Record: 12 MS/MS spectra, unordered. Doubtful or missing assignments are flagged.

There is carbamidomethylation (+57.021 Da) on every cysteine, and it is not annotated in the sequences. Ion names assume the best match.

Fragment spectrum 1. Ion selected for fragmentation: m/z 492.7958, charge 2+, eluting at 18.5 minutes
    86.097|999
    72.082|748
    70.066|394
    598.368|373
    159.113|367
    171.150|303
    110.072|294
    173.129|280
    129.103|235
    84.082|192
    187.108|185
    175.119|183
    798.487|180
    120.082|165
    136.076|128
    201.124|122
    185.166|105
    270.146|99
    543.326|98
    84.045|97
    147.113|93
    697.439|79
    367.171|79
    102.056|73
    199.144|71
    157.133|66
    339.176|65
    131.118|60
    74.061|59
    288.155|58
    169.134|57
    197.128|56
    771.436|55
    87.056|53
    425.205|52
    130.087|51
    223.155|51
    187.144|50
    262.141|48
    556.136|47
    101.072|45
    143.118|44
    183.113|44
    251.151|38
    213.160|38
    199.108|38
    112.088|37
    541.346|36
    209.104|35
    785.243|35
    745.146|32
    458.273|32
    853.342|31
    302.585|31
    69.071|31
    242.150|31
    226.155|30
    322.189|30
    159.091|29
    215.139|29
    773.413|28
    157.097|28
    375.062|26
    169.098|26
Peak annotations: 70.066 is immonium P, 72.082 is immonium V, 74.061 is immonium T, 86.097 is immonium L/I, 112.088 is immonium R-NH3, 129.103 is int VG-CO, 157.097 is int VG, 159.113 is a2, 169.098 is b2-H2O, 169.134 is int PV-CO, 173.129 is int VT-CO, 175.119 is y1, 183.113 is int VT-H2O, 185.166 is int VL-CO, 187.108 is b2, 197.128 is int PV, 201.124 is int VT, 213.160 is int VL, 270.146 is b3-H2O, 288.155 is b3, 541.346 is y5, 598.368 is y6, 697.439 is y7, 798.487 is y8
Proposed peptide: SVTVGGPVLR (0.99)
Elemental formula: C43H77N13O13
Precursor error: +0.7 ppm
Protein: Putative transmembrane protein (BN1205_003920, A0A125YRA5)

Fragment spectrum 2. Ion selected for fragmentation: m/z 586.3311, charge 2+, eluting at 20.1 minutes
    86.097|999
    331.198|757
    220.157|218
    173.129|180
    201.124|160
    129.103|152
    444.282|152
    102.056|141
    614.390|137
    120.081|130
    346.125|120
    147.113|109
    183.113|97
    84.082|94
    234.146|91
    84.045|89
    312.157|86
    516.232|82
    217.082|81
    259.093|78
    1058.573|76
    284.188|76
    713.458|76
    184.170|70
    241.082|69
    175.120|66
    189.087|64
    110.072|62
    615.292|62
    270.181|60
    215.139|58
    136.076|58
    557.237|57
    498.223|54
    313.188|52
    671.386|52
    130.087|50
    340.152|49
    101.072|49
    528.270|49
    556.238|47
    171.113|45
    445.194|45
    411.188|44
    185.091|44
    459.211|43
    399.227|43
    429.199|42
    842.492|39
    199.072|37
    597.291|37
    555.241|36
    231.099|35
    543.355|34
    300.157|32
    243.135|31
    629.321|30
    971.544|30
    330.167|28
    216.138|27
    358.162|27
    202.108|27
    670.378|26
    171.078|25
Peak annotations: 84.045 is immonium E-H2O, 84.082 is immonium K-NH3, 86.097 is immonium L/I, 102.056 is immonium E, 129.103 is y1-H2O, 130.087 is y1-NH3, 147.113 is y1, 171.113 is int VA, 173.129 is a2, 183.113 is b2-H2O, 185.091 is int PS, 189.087 is int SE-CO, 199.072 is int SE-H2O, 201.124 is b2, 216.138 is y2-H2O, 217.082 is int SE, 231.099 is int EE-CO, 234.146 is y2, 241.082 is int EE-H2O, 259.093 is int EE, 270.181 is int VAV, 300.157 is int EVA, 312.157 is b3-H2O, 313.188 is y3-H2O, 330.167 is b3, 331.198 is y3, 340.152 is int EEV-H2O, 346.125 is int SEE, 358.162 is int EEV, 399.227 is int EVAV, 429.199 is int EEVA, 444.282 is y4, 445.194 is int SEEV, 459.211 is b4, 543.355 is y5, 614.390 is y6, 629.321 is b6, 713.458 is y7, 971.544 is y9, 1058.573 is y10
Proposed peptide: ISEEVAVIPSK (0.99)
Elemental formula: C52H90N12O18
Precursor error: -1.7 ppm
Protein: 40S ribosomal protein S17, putative (BN1205_040350, A0A0F7UNF9)

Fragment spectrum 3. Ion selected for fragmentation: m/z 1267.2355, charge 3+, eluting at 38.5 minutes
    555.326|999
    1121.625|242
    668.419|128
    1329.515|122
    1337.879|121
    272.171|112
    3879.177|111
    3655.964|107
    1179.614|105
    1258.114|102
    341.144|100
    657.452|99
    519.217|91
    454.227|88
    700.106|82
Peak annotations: 272.171 is y2, 341.144 is int PDQ, 454.227 is int LPDQ, 555.326 is y5, 668.419 is y6, 1121.625 is y10, 1329.515 is b12
Proposed peptide: (+42.01)-SCCGGTVAEHEVVLDNTGDMDEM(+15.99)LPDQLIPSVPR (0.35); else (+42.01)-SCCGGTVAEHEVVLDNTGDM(+15.99)DEMLPDQLIPSVPR (0.25)
Positional isomers that this scan does not fully resolve.

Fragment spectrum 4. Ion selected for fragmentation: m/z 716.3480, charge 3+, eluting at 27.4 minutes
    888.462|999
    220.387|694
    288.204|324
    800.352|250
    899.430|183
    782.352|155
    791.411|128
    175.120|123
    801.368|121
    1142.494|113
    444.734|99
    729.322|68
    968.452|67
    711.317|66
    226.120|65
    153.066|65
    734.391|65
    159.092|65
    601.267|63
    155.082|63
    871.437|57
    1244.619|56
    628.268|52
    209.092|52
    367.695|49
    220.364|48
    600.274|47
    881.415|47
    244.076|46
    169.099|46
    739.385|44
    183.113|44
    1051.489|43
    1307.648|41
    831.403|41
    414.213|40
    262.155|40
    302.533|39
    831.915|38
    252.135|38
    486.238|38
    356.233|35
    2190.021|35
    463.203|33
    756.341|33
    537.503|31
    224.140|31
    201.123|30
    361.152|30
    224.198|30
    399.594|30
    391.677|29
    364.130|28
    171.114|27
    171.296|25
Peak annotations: 155.082 is int PG, 169.099 is int PA, 171.114 is int AV, 175.120 is y1, 201.123 is a2, 226.120 is int GPA, 252.135 is int PGP, 288.204 is y2, 367.695 is y6(2+), 391.677 is b7-H2O(2+), 444.734 is y8(2+), 486.238 is int PGPAY, 601.267 is int PGPAYD, 711.317 is b6-H2O, 729.322 is b6, 734.391 is y6, 782.352 is b7-H2O, 791.411 is y7, 800.352 is b7, 871.437 is y8-NH3, 881.415 is b8-H2O, 888.462 is y8, 899.430 is b8, 1142.494 is b10-H2O
Proposed peptide: EVDHFTAVCTVPGPAYDLR (0.99)
Elemental formula: C95H143N25O30S
Precursor error: +3.2 ppm
Protein: Mucin, putative (BN1205_024730, B6KJG3)

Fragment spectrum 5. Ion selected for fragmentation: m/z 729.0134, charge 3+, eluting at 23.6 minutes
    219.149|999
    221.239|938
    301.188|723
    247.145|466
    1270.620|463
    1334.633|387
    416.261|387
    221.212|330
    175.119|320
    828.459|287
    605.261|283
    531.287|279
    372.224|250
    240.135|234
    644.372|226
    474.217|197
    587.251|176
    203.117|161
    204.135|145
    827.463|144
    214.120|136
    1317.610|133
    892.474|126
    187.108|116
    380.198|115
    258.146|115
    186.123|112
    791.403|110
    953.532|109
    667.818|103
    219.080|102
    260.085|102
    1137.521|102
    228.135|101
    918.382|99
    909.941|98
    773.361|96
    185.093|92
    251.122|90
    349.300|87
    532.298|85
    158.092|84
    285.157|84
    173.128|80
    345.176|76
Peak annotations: 158.092 is y1-NH3, 175.119 is y1, 219.149 is a2, 247.145 is b2, 345.176 is int SEK, 416.261 is y3, 474.217 is int SEKE, 531.287 is y4, 644.372 is y5, 667.818 is y11(2+), 791.403 is y6, 828.459 is y7-CH4SO, 1270.620 is y11-CH4SO, 1317.610 is y11-NH3, 1334.633 is y11
Proposed peptide: VFMSEKEPTDETM(+15.99)LDLQR (0.90)
Elemental formula: C92H149N23O34S2
Precursor error: +4.8 ppm
Protein: Serine/threonine-protein kinase ROP18 (ROP18, Q2PAY2)

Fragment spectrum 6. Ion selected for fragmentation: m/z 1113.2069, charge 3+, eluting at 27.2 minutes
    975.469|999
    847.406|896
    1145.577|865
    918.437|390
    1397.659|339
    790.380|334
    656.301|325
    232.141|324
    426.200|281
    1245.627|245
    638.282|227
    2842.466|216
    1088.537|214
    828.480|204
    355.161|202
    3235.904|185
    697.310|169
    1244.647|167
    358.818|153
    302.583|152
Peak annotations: 232.141 is y2, 355.161 is int QPE, 426.200 is int PEQA, 638.282 is b8-H2O, 656.301 is b8, 790.380 is y8, 847.406 is y9, 918.437 is y10, 975.469 is y11, 1088.537 is y12, 1145.577 is y13, 1244.647 is y14, 1397.659 is b15
Proposed peptide: GGSPTAGQPSQSTLQPEQAAAEVGLGAGGSTQGQGR (0.90)
Elemental formula: C135H221N45O54
Precursor error: +1.7 ppm
Protein: non-specific serine/threonine protein kinase (BN1205_071990, A0A0F7UVV5)

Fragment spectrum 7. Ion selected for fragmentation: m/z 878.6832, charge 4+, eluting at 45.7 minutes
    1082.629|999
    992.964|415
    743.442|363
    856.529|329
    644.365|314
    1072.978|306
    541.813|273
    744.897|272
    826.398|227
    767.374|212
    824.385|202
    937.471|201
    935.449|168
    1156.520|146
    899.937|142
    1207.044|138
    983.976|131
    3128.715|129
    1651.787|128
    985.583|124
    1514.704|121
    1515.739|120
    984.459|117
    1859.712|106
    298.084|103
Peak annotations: 541.813 is y9(2+), 644.365 is y5, 743.442 is y6, 767.374 is b7, 824.385 is b8, 826.398 is b14(2+), 856.529 is y7, 899.937 is b15(2+), 935.449 is b16(2+), 937.471 is b9, 983.976 is b17-H2O(2+), 984.459 is b17-NH3(2+), 985.583 is y8, 992.964 is b17(2+), 1072.978 is b18(2+), 1082.629 is y9, 1156.520 is b20-NH3(2+), 1207.044 is b21-NH3(2+), 1514.704 is b13, 1651.787 is b14
Proposed peptide: ERPTPADGIWDYLHFADCPSTPELVQDLIR (0.90)
Elemental formula: C157H235N41O49S
Precursor error: +4.5 ppm
Protein: Serine/threonine-protein kinase ROP18 (ROP18, Q2PAY2)

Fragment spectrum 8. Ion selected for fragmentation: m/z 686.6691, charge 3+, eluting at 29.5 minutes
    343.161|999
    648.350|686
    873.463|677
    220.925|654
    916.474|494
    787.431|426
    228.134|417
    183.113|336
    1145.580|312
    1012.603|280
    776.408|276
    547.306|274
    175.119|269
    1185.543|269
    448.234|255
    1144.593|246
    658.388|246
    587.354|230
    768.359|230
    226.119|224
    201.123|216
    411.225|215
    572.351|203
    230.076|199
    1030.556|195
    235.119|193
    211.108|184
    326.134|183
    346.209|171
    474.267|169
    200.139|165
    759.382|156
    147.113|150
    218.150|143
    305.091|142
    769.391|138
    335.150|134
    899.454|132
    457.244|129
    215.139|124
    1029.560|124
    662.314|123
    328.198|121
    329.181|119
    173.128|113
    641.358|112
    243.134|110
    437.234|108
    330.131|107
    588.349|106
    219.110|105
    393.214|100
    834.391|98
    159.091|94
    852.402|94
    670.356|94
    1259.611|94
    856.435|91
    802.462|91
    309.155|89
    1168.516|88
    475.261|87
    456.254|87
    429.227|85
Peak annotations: 175.119 is y1, 305.091 is b3, 329.181 is int QTV, 335.150 is y2, 437.234 is y7(2+), 448.234 is y3, 547.306 is y4, 648.350 is y5, 759.382 is y6-NH3, 776.408 is y6, 834.391 is b8-H2O, 852.402 is b8, 856.435 is y7-NH3, 873.463 is y7, 1185.543 is b11
Proposed peptide: CGSLPHSLFADPQTVICR (0.99)
Elemental formula: C88H140N26O27S2
Precursor error: +1.6 ppm
Protein: Rhoptry kinase family protein ROP39 (BN1205_072800, V4Z9F7)

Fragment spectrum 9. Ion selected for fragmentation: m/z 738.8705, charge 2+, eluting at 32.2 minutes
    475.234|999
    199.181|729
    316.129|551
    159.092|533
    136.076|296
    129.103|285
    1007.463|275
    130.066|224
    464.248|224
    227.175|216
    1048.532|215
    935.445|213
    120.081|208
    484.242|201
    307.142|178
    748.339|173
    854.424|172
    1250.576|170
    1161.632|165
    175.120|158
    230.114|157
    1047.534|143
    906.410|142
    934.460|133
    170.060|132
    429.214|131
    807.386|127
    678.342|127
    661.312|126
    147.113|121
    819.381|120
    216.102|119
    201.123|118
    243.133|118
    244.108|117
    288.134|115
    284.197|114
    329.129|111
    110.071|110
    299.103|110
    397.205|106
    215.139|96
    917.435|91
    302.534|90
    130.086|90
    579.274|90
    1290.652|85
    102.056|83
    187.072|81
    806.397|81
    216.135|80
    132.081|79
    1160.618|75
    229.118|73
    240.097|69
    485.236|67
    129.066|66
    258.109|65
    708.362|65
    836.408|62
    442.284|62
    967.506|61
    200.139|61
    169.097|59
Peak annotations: 129.103 is y1-H2O, 130.086 is y1-NH3, 147.113 is y1, 159.092 is immonium W, 199.181 is a2, 227.175 is b2, 284.197 is b3, 307.142 is y2, 329.129 is int PAC, 475.234 is y4, 661.312 is y5, 748.339 is y6, 819.381 is y7, 906.410 is y8, 1007.463 is y9, 1250.576 is y11
Proposed peptide: LIGWTSASWPACK (0.99)
Elemental formula: C68H101N17O18S
Precursor error: +2.3 ppm
Protein: Alpha-galactosidase (BN1205_058220, B9QIJ3)

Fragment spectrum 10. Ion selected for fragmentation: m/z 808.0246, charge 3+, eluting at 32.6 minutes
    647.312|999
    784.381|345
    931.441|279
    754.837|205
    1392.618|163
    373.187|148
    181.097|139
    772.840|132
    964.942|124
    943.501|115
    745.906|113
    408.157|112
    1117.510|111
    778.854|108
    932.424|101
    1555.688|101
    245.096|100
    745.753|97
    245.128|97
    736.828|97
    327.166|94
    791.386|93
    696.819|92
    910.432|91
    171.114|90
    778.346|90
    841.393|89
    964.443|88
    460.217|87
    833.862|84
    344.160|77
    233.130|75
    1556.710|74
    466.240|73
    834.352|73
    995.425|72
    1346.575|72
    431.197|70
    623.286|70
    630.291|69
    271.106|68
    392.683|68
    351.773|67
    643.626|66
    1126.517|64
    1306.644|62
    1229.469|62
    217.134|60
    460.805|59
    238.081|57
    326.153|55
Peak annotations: 181.097 is b2-CH4SO, 245.096 is b2, 245.128 is y2-NH3, 344.160 is b3-CH4SO, 373.187 is int PFQ, 392.683 is y7(2+), 408.157 is b3, 460.217 is int SPFQ, 623.286 is int PFQYS, 630.291 is y6-NH3, 647.312 is y6, 696.819 is y12(2+), 778.346 is y13(2+), 778.854 is y13(2+) iso1, 784.381 is y7, 833.862 is y14-NH3(2+), 931.441 is y8, 964.443 is y16(2+), 964.942 is y16(2+) iso1, 1117.510 is y9, 1392.618 is y12, 1555.688 is y13
Proposed peptide: M(+15.99)PYSPFQYSSTWFHPSSNSR (0.90)
Elemental formula: C110H148N28O33S
Precursor error: +1.5 ppm

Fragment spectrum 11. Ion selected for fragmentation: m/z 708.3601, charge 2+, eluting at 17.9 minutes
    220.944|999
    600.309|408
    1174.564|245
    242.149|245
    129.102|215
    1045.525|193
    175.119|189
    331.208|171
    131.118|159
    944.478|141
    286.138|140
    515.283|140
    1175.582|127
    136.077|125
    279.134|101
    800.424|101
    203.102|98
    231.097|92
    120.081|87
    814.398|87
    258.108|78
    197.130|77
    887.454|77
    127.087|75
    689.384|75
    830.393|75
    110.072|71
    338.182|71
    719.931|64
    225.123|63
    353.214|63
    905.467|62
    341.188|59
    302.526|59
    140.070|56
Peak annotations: 175.119 is y1, 225.123 is b2-NH3, 242.149 is b2, 331.208 is y3, 600.309 is y6, 800.424 is y8, 887.454 is y9, 944.478 is y10, 1045.525 is y11, 1174.564 is y12
Proposed peptide: LQETGSSLPGDVGR (0.99)
Elemental formula: C58H98N18O23
Precursor error: +0.3 ppm
Protein: Spindle assembly abnormal protein 6 N-terminal domain-containing protein (BN1205_042045, V4Z7V4)

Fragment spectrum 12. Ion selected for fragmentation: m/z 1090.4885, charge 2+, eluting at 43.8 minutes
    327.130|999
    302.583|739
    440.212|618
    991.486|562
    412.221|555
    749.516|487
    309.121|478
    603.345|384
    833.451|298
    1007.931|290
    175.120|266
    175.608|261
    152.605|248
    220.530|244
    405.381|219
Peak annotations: 175.120 is y1, 309.121 is b3-H2O, 327.130 is b3, 412.221 is a4, 440.212 is b4, 603.345 is y5, 833.451 is y7
Proposed peptide: (-17.03)-QSQILEDCNM(+15.99)EMVSLLDR (0.85)
Elemental formula: C88H146N24O34S3
Precursor error: +1.3 ppm
Protein: Rhoptry kinase family protein ROP39 (BN1205_072800, V4Z9F7)

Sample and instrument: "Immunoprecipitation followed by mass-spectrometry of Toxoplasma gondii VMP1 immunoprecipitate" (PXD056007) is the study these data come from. The sample was sourced from Toxoplasma gondii RH. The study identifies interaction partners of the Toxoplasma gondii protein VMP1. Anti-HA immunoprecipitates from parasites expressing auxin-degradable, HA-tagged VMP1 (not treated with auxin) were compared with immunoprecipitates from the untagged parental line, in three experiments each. Proteolysis: trypsin. The instrument was Q Exactive HF, and the fragmentation method was HCD.